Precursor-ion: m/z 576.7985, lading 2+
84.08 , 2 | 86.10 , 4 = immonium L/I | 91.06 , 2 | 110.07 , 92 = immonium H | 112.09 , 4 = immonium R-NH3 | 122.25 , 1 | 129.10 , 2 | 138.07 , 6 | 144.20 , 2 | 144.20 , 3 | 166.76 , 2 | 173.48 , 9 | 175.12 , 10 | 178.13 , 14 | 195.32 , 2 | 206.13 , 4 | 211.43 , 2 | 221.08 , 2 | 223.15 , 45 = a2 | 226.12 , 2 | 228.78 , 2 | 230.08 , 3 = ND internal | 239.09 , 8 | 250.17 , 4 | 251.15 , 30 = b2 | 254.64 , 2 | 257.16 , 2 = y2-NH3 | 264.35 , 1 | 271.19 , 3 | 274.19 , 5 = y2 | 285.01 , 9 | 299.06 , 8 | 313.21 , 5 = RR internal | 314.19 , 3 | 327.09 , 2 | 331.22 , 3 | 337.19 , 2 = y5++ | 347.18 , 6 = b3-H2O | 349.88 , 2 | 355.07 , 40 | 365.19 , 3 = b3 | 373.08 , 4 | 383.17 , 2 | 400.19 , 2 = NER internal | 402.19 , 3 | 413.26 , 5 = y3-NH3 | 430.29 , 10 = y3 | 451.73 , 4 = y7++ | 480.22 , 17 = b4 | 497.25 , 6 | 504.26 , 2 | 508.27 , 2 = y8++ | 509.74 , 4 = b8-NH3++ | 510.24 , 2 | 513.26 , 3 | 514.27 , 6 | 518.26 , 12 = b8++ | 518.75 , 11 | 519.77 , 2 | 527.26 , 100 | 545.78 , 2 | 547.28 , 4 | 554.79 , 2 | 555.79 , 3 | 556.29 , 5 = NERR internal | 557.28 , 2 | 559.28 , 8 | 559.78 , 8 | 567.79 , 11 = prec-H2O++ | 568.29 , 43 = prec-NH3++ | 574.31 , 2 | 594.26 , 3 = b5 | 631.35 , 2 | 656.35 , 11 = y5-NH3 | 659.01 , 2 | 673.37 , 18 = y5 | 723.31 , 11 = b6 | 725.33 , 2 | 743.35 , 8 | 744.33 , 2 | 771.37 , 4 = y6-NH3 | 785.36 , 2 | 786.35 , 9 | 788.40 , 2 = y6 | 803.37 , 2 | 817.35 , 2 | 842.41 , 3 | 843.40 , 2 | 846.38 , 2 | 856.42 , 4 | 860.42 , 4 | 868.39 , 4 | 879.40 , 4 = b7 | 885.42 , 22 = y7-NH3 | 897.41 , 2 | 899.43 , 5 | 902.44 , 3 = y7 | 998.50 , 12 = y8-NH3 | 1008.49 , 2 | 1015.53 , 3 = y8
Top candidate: HLNDNERRV [secure]
Modified residues: none; Precursor error: +2.5 ppm; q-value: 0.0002; Protein match: Importin-9 (IPO9, Q96P70); Taxon: Homo sapiens; Precursor neutral mass: 1151.582 Da; Order not shown by the fragments: none

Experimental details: Species of origin: Homo sapiens. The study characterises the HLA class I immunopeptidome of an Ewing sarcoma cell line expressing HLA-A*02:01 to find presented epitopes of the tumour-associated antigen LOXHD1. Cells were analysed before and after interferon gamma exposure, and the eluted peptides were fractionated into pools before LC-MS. Sample details: run type: fraction series; strain: SK-N-MC expressing HLA-A*02:01; material: cells; health: Ewing sarcoma; treatment: interferon gamma; dose: 100 IU/mL; time: 24 h; extract: HLA class I peptides (bb7.2 immunoprecipitation); fraction: 9. Proteolytic digestion was not part of the sample preparation. Setup: Orbitrap Fusion, HCD.